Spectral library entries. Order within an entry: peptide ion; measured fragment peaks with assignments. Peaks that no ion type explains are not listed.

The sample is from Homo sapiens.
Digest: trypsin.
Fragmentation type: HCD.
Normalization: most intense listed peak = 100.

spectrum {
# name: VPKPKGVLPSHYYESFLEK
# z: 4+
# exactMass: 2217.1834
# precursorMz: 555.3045
mass/charge RA Ion
110.072 20.3 imm H
120.081 14.9 imm F
129.102 100.0 y1-H2O
130.086 10.8 y1-NH3
136.076 24.8 imm Y
147.113 13.8 y1
169.133 5.4 a2
226.155 59.5 internal PK
258.145 10.9 y2-H2O
276.155 11.6 y2
304.198 5.2 b6++
389.240 7.5 y3
398.276 5.0 internal KGVL
495.328 16.3 internal PKGVL
530.538 12.5 y18++++
530.788 21.5 y18++++ isotope
531.036 15.5 y18++++ 2nd isotope
570.845 6.0 b11++
607.393 6.6 b6
608.287 16.0 y9++
623.336 11.9 y5
631.996 20.4 y16+++
632.330 28.3 y16+++ isotope
674.694 9.6 y17+++
675.029 16.8 y17+++ isotope
700.328 32.8 y11++
707.045 30.8 y18+++
707.380 56.4 y18+++ isotope
752.381 16.8 y6
756.873 10.3 y12++
757.376 13.0 y12++ isotope
833.438 5.9 b15-NH3++
834.915 17.0 y14++
898.971 6.2 y15++
915.445 33.2 y7
947.490 44.5 y16++
947.991 69.2 y16++ isotope
1078.507 26.6 y8
1399.647 17.6 y11
}
Assignment confidence: 99%

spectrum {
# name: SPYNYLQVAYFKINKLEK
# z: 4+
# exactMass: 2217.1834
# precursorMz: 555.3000
mass/charge RA Ion
120.081 22.0 imm F
129.102 42.2 y1-H2O
130.086 7.4 y1-NH3
136.076 69.0 imm Y
147.113 11.5 y1
157.097 6.1 a2
185.091 4.9 b2
207.113 9.7 internal AY-CO
235.107 7.4 internal AY
258.145 8.3 y2-H2O
276.171 7.9 internal FK
278.113 7.7 internal YN
330.145 6.1 b3-H2O
334.176 5.6 internal VAY
375.166 9.3 internal PYN
389.241 7.3 y3
428.273 8.0 y7-NH3++
434.205 6.8 a4
462.197 31.8 b4
510.312 41.8 y8++
591.847 72.2 y9++
597.267 22.1 a5
608.240 17.5 b5-NH3
613.367 4.9 y5-H2O
618.855 6.3 y10-NH3++
625.261 90.6 b5
627.364 100.0 y10++
631.379 29.5 y5
668.394 6.1 y11-NH3++
676.899 62.2 y11++
721.318 9.2 b6-NH3
731.919 10.9 y12-H2O++
732.421 49.4 y12-NH3++
738.340 36.3 b6
740.928 19.8 y12++
744.453 49.7 y6
866.401 28.6 b7
872.555 29.5 y7
1019.620 23.5 y8
1182.678 6.9 y9
}
Assignment confidence: 90%

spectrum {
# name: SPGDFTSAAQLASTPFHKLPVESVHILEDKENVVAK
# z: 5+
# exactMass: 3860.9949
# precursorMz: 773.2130
mass/charge RA Ion
110.073 7.9 imm H
129.104 11.5 y1-H2O
147.114 8.8 y1
200.105 17.2 internal AQ
218.152 9.0 y2
357.143 12.4 b4
504.214 12.3 b5
605.269 7.7 b6
674.286 12.5 b7-H2O
692.295 11.7 b7
697.896 16.5 y12++
745.321 18.5 b8-H2O
763.332 49.2 b8
787.461 7.9 y7
816.362 8.7 b9-H2O
834.371 25.7 b9
843.479 28.0 y22+++
843.811 56.3 y22+++ isotope
877.163 7.8 y23+++
902.500 8.6 y8
906.172 51.5 y24+++
906.505 100.0 y24+++ isotope
929.855 87.2 y25+++
944.410 11.9 b10-H2O
953.527 31.8 y17++
962.424 62.9 b10
967.552 54.6 y26+++
1031.552 9.3 y9
1144.633 17.2 y10
}
Assignment confidence: 98%